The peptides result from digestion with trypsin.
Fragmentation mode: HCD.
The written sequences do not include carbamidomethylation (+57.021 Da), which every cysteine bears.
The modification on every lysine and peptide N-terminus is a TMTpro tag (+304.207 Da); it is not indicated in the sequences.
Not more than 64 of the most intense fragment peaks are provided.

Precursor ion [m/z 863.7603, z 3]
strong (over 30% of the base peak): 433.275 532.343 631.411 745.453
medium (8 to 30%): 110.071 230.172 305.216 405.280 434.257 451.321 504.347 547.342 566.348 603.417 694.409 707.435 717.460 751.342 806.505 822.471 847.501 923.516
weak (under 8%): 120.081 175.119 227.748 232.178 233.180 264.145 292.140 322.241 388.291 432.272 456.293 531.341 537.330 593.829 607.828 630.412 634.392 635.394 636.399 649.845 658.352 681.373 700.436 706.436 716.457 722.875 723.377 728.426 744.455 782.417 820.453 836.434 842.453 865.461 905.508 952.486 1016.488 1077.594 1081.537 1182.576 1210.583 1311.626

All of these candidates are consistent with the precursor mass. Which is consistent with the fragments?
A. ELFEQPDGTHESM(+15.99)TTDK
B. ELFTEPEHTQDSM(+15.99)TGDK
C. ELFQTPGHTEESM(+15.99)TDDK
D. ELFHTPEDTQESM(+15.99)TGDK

Option C.

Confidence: confident, 99%
Ions assigned:
110.071: H immonium
120.081: F immonium
292.140: PGH internal
305.216: cleaved tag
434.257: b1
451.321: y1
547.342: b2
566.348: y2
607.828: b8(2+)
649.845: b9-NH3(2+)
658.352: b9(2+)
681.373: y3
694.409: b3
722.875: b10(2+)
723.377: b10(2+) 13C
782.417: y4
822.471: b4
865.461: y5-CH4SO
905.508: b5-H2O
923.516: b5
952.486: y6-CH4SO
1016.488: y6
1077.594: b7
1081.537: y7-CH4SO
1210.583: y8-CH4SO
1311.626: y9-CH4SO